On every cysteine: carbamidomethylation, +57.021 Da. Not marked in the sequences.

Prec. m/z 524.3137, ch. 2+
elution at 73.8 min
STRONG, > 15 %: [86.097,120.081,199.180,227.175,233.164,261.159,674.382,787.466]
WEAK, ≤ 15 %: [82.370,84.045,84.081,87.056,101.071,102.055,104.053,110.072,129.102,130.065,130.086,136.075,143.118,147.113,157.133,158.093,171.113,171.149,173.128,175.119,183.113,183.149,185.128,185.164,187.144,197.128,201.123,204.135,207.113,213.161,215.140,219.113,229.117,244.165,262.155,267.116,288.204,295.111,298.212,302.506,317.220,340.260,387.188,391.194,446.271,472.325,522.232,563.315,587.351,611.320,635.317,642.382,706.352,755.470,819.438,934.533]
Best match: IFISDAILR [very strong]
Modified residues: none
Elemental formula: C49H82N12O13
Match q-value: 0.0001
Species: Nasonia vitripennis
Order not fixed by the main ion series: A6-I7
Annotated peaks: Imm-L/I = 86.097 | a2 = 233.164 | Imm-F = 120.081 | y7 = 787.466 | y6 = 674.382 | int IL-CO = 199.180 | b2 = 261.159 | int IL = 227.175 | y1 = 175.119 | y8 = 934.533 | y4 = 472.325 | int IS = 201.123 | y5 = 587.351 | int IS-CO = 173.128 | int AIL = 298.212 | int AI = 185.128 | int AI-CO = 157.133 | y2 = 288.204 | int IS-H2O = 183.113 | y1-NH3 = 158.093 | int ISDA = 387.188

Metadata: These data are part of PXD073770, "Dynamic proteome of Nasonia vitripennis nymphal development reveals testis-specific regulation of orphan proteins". Species sampled: Nasonia vitripennis. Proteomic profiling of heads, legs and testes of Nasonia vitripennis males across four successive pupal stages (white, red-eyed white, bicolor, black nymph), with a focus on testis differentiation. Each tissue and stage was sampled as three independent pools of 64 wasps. The peptides come from proteins digested with trypsin. The measurements were made on Q Exactive HF.